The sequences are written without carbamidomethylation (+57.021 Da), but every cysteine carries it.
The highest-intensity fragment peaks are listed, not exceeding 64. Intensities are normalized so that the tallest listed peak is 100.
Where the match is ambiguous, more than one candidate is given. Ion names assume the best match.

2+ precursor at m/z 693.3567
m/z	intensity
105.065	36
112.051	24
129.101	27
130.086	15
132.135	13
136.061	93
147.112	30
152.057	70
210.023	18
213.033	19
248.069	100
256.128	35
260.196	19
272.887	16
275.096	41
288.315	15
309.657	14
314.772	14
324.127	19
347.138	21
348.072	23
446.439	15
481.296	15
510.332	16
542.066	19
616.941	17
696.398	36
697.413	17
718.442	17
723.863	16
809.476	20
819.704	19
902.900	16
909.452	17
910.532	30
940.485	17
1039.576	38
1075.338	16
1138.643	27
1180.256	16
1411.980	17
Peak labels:
129.101 y1-H2O
130.086 y1-NH3
147.112 y1
248.069 b2
260.196 y2
324.127 int. GEH
347.138 b3
510.332 y4
696.398 y6
809.476 y7
910.532 y8
1039.576 y9
1138.643 y10
Call: SCVETLGEHIIK
Match confidence: 99%
Share of listed intensity explained: 38% | Precursor neutral mass: 1384.699 Da

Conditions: Organism(s): Bos taurus. Recorded for this sample: strain: Sahiwal; material: spermatozoa. Proteolysis: trypsin. Instrument | maXis.